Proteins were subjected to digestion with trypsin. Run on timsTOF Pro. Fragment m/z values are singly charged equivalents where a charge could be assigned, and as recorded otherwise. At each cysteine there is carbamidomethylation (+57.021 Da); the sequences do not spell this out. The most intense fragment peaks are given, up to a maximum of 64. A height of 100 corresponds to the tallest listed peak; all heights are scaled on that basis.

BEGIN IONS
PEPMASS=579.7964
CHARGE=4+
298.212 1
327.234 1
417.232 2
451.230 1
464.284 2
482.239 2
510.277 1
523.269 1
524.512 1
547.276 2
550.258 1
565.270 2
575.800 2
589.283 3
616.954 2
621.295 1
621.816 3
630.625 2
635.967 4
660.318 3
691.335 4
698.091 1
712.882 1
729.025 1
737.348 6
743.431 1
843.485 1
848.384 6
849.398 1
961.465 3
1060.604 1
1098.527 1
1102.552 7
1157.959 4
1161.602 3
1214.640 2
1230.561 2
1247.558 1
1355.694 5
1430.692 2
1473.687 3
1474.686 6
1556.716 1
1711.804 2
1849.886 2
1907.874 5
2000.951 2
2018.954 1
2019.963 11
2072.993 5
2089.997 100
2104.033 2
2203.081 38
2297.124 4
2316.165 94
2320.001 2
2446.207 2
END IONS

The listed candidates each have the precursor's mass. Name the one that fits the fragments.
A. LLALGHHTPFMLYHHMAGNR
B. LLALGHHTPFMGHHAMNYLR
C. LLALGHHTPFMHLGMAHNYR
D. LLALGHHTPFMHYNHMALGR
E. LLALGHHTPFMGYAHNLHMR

LLALGHHTPFMHLGMAHNYR, candidate C.

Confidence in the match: secure
Assignments:
2089.997 y18
2316.165 precursor
2203.081 y19
737.348 y12^2
848.384 y7
2072.993 y18-NH3
1355.694 b12
635.967 y16^3
589.283 y4
961.465 y8
660.318 y5
1473.687 y12
2000.951 y17-H2O
1711.804 y14
616.954 y15^3
1556.716 y13-H2O
298.212 b3
1098.527 y9
843.485 b8
2018.954 y17